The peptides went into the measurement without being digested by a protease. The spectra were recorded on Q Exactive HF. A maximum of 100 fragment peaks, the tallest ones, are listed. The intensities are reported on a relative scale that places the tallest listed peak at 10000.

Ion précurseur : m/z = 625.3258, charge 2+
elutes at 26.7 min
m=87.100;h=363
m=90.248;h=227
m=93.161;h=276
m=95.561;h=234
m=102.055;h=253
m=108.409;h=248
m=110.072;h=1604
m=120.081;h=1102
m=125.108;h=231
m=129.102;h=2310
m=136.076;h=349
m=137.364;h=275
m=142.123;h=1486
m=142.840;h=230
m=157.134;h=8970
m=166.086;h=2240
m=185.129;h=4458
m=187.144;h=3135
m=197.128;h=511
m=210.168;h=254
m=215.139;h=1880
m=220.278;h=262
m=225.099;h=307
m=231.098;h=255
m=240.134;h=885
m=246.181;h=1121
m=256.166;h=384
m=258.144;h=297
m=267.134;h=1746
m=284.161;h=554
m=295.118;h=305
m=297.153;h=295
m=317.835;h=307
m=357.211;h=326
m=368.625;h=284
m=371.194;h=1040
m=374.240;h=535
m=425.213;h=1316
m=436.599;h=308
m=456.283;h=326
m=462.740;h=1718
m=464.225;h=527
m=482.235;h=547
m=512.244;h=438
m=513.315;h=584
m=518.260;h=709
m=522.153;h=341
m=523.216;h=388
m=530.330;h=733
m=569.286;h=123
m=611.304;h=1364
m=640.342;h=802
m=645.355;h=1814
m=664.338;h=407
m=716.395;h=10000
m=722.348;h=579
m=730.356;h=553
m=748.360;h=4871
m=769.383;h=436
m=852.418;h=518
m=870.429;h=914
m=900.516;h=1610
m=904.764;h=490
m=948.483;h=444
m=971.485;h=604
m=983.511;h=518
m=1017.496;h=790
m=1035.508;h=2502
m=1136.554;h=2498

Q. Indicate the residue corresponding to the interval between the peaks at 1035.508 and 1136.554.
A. The difference is 101.046, which corresponds to threonine (T), residue mass 101.048.

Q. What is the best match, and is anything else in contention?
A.
* ITSSIHSKETF, 99%

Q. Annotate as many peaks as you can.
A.
166.086	y1 +F
267.134	y2 +T
611.304	y5 +SKE
748.360	y6 +H
948.483	y8 +SI
1035.508	y9 +S
518.260	y9 2+
1136.554	y10 +T
215.139	b2 +IT
983.511	b9
297.153	y5-H2O 2+
730.356	y6-H2O
1017.496	y9-H2O
197.128	b2-H2O
284.161	b3-H2O
371.194	b4-H2O
187.144	a2
425.213	int SSIH
482.235	int HSKE
102.055	Imm-E
110.072	Imm-H
120.081	Imm-F

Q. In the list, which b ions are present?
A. b2 and b9.